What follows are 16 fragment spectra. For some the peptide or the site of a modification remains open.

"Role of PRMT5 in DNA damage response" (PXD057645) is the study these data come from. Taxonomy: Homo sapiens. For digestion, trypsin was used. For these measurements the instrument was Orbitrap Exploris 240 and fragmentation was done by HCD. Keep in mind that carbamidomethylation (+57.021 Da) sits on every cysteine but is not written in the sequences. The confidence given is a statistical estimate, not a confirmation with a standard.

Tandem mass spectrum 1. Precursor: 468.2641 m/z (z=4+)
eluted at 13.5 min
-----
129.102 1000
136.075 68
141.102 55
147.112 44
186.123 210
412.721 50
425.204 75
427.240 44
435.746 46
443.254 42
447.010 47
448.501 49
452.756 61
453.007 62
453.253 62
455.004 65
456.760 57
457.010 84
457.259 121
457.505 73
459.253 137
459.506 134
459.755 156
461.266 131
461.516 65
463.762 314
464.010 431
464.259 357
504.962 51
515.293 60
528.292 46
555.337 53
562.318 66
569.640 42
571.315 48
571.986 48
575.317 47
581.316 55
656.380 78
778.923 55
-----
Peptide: no reliable match
Neutral mass: 1869.027 Da

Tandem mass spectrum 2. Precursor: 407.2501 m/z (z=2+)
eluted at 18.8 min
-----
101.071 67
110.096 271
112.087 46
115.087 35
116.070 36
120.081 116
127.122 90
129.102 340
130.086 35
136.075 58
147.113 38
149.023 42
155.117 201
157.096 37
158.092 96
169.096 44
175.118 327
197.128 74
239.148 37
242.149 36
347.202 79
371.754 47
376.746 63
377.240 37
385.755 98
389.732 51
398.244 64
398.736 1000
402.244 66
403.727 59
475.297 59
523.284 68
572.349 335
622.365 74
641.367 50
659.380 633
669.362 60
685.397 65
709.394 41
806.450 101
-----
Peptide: none found
Neutral mass: 812.486 Da

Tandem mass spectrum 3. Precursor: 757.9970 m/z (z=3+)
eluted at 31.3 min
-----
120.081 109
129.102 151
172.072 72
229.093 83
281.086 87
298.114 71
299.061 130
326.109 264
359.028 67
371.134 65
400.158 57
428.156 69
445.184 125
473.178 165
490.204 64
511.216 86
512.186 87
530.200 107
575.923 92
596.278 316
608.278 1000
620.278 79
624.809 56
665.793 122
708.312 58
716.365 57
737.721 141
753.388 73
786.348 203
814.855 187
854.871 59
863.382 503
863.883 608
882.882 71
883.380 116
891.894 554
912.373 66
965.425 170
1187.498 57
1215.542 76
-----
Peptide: no peptide assigned
Neutral mass: 2270.969 Da

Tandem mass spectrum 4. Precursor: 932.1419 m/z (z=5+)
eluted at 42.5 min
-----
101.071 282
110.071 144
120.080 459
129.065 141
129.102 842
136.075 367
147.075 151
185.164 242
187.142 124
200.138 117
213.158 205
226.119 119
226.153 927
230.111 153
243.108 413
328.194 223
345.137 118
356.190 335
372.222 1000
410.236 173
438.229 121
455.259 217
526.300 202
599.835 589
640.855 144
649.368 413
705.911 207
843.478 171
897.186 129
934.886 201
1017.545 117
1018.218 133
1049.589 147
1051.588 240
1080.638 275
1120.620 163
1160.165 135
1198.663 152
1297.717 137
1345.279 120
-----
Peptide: none found
Neutral mass: 4655.673 Da

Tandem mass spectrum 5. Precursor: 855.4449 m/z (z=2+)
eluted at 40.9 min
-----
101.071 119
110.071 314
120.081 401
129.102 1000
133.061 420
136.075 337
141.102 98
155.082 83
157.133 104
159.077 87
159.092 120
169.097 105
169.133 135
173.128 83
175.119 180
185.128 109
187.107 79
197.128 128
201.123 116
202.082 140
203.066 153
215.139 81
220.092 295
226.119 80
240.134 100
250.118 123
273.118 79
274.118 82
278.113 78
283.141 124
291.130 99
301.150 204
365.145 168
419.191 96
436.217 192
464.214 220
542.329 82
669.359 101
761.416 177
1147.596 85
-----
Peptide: none found
Neutral mass: 1708.875 Da

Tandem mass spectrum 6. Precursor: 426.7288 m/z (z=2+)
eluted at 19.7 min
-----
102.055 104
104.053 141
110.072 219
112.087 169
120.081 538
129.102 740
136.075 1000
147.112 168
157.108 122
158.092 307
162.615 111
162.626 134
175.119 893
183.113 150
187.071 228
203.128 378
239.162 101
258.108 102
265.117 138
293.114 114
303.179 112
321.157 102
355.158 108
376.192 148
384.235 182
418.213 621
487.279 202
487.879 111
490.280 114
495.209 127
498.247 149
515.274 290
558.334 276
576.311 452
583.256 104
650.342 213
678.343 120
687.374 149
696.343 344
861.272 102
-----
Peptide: no reliable match
Neutral mass: 851.443 Da

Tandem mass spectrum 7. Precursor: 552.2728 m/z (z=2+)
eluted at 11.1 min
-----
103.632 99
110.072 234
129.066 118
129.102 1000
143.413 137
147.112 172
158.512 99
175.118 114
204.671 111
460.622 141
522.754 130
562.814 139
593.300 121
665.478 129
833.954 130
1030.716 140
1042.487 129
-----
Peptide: unassigned
Neutral mass: 1102.531 Da

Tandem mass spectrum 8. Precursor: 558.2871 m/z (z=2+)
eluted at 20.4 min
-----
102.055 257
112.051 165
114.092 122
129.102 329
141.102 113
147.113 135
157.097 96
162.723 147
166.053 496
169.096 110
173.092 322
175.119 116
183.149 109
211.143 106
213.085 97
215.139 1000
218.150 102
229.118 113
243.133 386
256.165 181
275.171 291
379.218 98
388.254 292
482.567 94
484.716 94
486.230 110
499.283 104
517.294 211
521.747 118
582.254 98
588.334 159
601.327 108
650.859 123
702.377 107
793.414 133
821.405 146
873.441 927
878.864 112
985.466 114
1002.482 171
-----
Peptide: unknown
Neutral mass: 1114.560 Da

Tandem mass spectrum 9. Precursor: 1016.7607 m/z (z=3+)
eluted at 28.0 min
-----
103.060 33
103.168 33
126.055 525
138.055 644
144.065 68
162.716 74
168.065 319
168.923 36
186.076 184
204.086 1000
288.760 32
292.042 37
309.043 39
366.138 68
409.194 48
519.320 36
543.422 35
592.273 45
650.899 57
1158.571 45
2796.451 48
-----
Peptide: not identified
Neutral mass: 3047.260 Da

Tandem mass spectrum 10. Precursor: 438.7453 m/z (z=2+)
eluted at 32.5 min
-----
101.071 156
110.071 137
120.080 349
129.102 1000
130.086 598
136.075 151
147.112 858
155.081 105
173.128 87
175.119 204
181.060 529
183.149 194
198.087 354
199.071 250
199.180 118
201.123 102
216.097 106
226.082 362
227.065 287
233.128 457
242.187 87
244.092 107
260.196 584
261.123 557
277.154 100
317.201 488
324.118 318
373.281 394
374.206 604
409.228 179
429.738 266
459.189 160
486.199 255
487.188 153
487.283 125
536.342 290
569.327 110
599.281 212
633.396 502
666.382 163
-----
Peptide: QDPYLLK
Probability correct: 90%
Competing matches: none found
Modified residues: none | Molecular formula: C41H65N9O12 | Share of listed intensity explained: 72% | Neutral mass: 875.476 Da | Order not shown by the fragments: Q1-D2
Fragment annotation: 101.071 a1; 129.102 y1-H2O; 130.086 y1-NH3; 136.075 Y immonium; 147.112 y1; 216.097 a2; 226.082 b2-H2O; 227.065 b2-NH3; 233.128 internal PY-CO; 242.187 y2-H2O; 244.092 b2; 260.196 y2; 261.123 internal PY; 277.154 internal YL; 317.201 y5^2+; 324.118 b3-NH3; 373.281 y3; 374.206 internal PYL; 429.738 precursor-H2O^2+; 486.199 b4-H2O; 536.342 y4; 599.281 b5-H2O; 633.396 y5

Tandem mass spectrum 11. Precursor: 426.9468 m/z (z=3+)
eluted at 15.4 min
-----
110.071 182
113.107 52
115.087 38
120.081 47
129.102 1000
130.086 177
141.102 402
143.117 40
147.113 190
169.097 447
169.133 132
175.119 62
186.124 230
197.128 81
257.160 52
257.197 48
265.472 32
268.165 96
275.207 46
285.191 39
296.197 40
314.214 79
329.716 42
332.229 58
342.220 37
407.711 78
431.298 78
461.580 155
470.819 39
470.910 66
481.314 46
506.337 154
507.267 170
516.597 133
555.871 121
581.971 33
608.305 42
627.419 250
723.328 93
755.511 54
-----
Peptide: unknown
Neutral mass: 1277.819 Da

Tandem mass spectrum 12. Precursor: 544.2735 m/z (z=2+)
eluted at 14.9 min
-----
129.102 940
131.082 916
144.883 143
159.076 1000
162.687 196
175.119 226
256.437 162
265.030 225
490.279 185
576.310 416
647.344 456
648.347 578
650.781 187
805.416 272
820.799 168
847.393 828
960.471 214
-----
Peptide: no reliable match
Neutral mass: 1086.532 Da

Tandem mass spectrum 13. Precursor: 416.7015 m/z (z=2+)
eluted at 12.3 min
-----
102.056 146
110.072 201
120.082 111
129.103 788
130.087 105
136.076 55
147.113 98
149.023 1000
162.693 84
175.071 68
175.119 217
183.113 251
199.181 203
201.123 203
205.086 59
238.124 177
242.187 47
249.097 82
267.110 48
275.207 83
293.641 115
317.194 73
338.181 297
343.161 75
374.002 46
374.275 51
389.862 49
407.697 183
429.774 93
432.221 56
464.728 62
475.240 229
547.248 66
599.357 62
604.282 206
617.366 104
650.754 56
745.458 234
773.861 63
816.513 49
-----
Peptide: no peptide assigned
Neutral mass: 831.388 Da

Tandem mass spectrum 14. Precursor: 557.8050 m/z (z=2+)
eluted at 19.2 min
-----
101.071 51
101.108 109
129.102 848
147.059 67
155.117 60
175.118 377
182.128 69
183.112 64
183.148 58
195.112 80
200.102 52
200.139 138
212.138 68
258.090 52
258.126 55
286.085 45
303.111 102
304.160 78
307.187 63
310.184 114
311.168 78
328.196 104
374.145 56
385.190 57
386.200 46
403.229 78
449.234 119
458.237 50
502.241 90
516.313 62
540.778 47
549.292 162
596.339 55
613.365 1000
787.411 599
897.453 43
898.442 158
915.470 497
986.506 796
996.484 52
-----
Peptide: no reliable match
Neutral mass: 1113.595 Da

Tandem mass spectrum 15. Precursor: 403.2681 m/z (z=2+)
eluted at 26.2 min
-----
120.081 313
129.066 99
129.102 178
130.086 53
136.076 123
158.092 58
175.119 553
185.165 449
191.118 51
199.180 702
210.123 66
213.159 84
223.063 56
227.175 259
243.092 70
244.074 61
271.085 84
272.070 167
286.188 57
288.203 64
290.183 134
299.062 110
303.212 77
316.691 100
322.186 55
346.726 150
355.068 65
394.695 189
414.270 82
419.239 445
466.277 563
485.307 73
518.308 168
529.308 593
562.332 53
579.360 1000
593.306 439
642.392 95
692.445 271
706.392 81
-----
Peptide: LLPPPLR
Probability correct: 25%
Competing matches: LLPPPIR, probability 25%
The I/L forms fit the peaks equally well.
Neutral mass: 804.522 Da
Fragment annotation (top candidate): 158.092 y1-NH3; 175.119 y1; 199.180 a2; 227.175 b2; 288.203 y2; 290.183 y5^2+; 346.726 y6^2+; 562.332 y5-NH3; 579.360 y5; 692.445 y6

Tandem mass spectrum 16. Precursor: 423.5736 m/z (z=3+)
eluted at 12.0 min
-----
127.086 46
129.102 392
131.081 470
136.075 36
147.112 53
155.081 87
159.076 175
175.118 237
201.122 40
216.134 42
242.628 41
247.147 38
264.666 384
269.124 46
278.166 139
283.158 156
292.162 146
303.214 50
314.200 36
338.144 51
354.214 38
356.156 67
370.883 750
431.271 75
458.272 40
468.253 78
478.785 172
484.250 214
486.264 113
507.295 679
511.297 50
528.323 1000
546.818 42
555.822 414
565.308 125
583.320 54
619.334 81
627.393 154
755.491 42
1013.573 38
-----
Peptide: not identified
Neutral mass: 1267.699 Da